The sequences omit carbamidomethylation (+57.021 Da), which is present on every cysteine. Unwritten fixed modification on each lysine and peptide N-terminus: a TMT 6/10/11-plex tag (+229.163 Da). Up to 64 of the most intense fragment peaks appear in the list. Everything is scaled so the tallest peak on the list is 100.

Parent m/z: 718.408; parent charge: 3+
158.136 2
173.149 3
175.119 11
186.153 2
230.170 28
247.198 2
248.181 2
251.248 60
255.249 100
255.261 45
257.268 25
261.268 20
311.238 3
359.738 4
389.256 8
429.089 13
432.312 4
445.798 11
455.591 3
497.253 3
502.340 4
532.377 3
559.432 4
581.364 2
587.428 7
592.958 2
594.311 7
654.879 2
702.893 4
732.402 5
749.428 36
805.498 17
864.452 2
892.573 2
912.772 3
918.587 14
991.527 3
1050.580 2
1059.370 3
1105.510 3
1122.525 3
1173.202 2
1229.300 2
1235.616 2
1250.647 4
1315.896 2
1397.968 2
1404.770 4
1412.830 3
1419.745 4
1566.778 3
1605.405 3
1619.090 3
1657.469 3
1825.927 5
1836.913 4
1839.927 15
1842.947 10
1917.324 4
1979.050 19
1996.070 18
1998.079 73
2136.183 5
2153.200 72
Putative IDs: {"KMSLIEEDGCKR": "secure"}
Mods: only the fixed ones | Formula: C83[13C]12H164N21[15N]3O27S2 | Share of listed intensity explained: 30% | Cleavages seen: 9 of 11 | Taxon: Cyprinodon variegatus | Observed mass: 2152.202 Da | Residues whose order the peaks leave open: I5-E6, G9-C10
Peak identities: [(175.12, "y1+"), (532.38, "y2+"), (749.43, "y4+"), (864.45, "y5+"), (497.25, "y6++"), (1235.62, "y8+"), (1566.78, "y11+"), (587.43, "b1+"), (359.74, "b2++"), (805.50, "b3+"), (918.59, "b4+"), (1404.77, "b8+"), (702.89, "b8++"), (732.40, "y4-NH3+"), (1105.51, "y7-NH3+"), (559.43, "a1+"), (2153.20, "parent+"), (230.17, "intact tag")]

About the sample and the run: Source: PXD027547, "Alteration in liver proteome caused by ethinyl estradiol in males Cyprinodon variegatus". Organism: Cyprinodon variegatus. Experimental condition: run type: fraction series; material: liver; sex: male; TMT mix: 5 ethinyl estradiol 100 ng/L pools and 5 solvent control (DMSO) pools; time: 7 days exposure. For digestion, trypsin was used. Spectrometer: LTQ Orbitrap Elite.